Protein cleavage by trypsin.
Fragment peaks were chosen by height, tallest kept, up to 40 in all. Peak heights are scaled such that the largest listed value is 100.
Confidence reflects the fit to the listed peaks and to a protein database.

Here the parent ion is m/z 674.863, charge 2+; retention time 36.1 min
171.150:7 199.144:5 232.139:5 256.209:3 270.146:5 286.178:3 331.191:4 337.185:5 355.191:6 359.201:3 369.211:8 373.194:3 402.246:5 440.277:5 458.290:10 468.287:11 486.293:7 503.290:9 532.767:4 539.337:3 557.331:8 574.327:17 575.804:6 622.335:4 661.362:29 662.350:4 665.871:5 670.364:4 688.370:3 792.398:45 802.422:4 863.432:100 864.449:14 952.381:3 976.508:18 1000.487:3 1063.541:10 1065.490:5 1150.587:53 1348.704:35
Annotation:
m/z 232.139: y2 +GR
m/z 402.246: y4 +AV
m/z 503.290: y5 +T
m/z 574.327: y6 +A
m/z 661.362: y7 +S
m/z 331.191: y7++
m/z 792.398: y8 +M
m/z 863.432: y9 +A
m/z 976.508: y10 +I
m/z 1063.541: y11 +S
m/z 1150.587: y12 +S
m/z 575.804: y12++
m/z 199.144: b2 +VV
m/z 286.178: b3 +S
m/z 373.194: b4 +S
m/z 486.293: b5 +I
m/z 557.331: b6 +A
m/z 688.370: b7 +M
m/z 355.191: b4-H2O
m/z 468.287: b5-H2O
m/z 539.337: b6-H2O
m/z 670.364: b7-H2O
m/z 1000.487: b11-H2O
m/z 171.150: a2
m/z 458.290: a5
m/z 665.871: precursor-H2O++
m/z 864.449: y9 13C
First choice: VVSSIAMSATAVGR (prob. 99%)
Elemental formula: C56H101N17O19S | Calculated mass: 1347.7180 Da | Bond coverage: 10 of 13 | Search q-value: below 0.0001 | Measured neutral mass: 1347.711 Da